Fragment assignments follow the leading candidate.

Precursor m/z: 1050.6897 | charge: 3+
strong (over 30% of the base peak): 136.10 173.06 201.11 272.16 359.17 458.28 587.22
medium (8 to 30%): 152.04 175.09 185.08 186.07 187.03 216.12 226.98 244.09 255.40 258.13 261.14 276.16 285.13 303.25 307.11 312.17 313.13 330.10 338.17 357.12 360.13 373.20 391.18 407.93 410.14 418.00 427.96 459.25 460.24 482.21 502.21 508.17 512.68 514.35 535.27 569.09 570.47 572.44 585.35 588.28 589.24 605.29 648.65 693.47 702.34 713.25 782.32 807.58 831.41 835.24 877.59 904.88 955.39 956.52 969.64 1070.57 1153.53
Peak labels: -
Sequence: no reliable match

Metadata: Organism(s): Mus musculus. These spectra were measured on Orbitrap Fusion Lumos. Fragment m/z values are accurate only to about 0.5.